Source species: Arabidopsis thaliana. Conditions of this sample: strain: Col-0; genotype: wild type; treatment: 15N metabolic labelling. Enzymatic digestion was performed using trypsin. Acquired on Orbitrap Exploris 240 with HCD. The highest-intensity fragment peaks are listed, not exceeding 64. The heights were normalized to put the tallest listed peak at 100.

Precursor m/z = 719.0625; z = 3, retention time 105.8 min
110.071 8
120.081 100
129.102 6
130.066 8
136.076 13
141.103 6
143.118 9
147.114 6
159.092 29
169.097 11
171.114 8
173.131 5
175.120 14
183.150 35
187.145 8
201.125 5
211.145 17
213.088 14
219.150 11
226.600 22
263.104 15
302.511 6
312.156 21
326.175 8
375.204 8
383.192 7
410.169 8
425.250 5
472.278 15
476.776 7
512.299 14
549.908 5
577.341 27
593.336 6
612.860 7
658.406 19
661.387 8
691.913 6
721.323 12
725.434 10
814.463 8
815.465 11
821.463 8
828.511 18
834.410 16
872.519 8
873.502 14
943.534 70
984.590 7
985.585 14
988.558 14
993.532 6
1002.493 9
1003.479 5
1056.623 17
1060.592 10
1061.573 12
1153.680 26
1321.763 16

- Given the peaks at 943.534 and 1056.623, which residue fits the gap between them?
  Between the peaks lies a gap of 113.089, matching leucine or isoleucine (L/I), for which the residue mass is 113.084.

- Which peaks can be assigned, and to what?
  {"y1 +R": 175.12, "y5": 658.41, "y7 +GI": 828.51, "y8 +N[Deamidated]": 943.53, "y8++": 472.28, "y9 +L": 1056.62, "y10 +P": 1153.68, "y10++": 577.34, "y11++ +A": 612.86, "y12 +P": 1321.76, "y12++": 661.39, "y16++": 873.50, "b2 +FD": 263.10, "b3 +F": 410.17, "b6 +PDV": 721.32, "b7 +L": 834.41, "b9 +PA": 1002.49, "internal PA-CO": 141.10, "internal GI-CO": 143.12, "internal PA": 169.10, "internal GI": 171.11, "internal LP-CO": 183.15, "internal LP": 211.15, "internal PD": 213.09, "internal PDV": 312.16, "internal PLN[Deamidated]": 326.18, "internal PLN[Deamidated]G": 383.19, "internal PDVLPA": 593.34, "imm. F": 120.08, "imm. W": 159.09}

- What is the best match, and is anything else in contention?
  * FDFPDVLPAPLN[Deamidated]GIWAILR | firm

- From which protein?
  15-cis-phytoene desaturase, chloroplastic/chromoplastic (PDS, Q07356), residues 190 to 208 (shared; other genes: 2).

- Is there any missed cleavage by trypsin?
  Missed sites: 0.